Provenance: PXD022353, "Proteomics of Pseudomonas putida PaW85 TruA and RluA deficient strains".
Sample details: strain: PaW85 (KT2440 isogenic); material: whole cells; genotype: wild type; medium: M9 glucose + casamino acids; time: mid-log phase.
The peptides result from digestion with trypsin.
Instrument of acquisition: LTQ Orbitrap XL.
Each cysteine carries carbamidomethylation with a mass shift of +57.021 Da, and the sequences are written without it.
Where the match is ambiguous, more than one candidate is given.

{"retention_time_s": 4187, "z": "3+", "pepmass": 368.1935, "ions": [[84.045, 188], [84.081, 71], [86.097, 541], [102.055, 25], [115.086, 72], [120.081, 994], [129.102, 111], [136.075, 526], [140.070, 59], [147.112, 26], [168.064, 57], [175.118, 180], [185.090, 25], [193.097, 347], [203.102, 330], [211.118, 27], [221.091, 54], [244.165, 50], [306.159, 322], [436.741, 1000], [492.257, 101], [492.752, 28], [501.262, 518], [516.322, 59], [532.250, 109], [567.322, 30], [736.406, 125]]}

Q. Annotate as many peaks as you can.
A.
- y7(2+), 436.741
- imm. L/I, 86.097
- y8(2+), 501.262
- a2, 203.102
- y2, 306.159
- imm. E-H2O, 84.045
- y1, 175.118
- y4, 532.250
- y8-H2O(2+), 492.257
- y8-NH3(2+), 492.752
- imm. E, 102.055

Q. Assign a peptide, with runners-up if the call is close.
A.
1. TEARLPEMR (near certain)

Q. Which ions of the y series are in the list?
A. y1, y2, y4, y7 and y8.

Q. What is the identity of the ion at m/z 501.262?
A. m/z 501.262, ion y8(2+), the last 8 residues (EARLPEMR), charge 2+.